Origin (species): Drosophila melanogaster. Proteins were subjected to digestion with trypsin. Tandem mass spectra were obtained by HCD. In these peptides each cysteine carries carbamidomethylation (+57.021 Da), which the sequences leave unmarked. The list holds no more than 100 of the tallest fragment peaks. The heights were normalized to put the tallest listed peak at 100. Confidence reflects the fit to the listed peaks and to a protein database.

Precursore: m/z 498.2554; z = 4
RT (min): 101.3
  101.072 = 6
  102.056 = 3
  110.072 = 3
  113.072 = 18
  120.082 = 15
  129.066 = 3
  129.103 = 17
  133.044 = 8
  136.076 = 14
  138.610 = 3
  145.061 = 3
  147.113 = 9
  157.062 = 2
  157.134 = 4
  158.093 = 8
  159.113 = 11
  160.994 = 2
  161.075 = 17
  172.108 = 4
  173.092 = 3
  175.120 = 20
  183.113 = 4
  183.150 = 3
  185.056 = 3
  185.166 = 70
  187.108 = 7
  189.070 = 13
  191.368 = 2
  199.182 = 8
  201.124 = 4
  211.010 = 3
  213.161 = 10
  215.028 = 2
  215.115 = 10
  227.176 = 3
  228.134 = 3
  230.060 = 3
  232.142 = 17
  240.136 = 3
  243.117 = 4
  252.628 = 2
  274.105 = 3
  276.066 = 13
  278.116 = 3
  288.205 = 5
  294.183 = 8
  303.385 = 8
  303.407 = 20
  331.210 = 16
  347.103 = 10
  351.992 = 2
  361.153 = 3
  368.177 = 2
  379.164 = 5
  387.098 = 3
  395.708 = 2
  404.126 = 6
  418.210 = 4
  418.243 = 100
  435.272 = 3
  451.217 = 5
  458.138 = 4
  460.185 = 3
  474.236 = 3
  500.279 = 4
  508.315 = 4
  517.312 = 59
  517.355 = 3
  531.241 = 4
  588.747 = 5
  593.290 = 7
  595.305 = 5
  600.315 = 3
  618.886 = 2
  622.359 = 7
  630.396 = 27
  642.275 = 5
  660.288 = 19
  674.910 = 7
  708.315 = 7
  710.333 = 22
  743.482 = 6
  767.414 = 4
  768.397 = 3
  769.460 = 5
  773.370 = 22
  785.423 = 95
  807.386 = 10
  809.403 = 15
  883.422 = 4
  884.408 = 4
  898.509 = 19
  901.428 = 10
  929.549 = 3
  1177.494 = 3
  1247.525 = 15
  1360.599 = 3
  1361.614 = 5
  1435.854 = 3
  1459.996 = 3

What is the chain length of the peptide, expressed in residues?
18 residues long.

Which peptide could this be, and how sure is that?
SGEKEEIQCDALLVSVGR (confidence 99%)

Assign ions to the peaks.
418.243: y4, 517.312: y5, 630.396: y6, 773.370: b7, 175.120: y1, 660.288: b6, 232.142: y2, 331.210: y3, 1247.525: b11, 901.428: b8, 215.115: y2-NH3, 347.103: int. CDA, 158.093: y1-NH3, 133.044: C(cam) immonium, 404.126: int. QCD, 743.482: y7, 101.072: Q immonium, 451.217: b8^2, 642.275: b6-H2O, 1361.614: b12 M+1, 588.747: b10^2, 884.408: b8-NH3, 531.241: b5, 883.422: b8-H2O, 274.105: b3, 1360.599: b12, 460.185: int. CDAL, 145.061: b2, 600.315: y11-H2O^2, 929.549: y9, 102.056: E immonium

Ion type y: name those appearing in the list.
y1, y2, y3, y4, y5, y6, y7 and y9.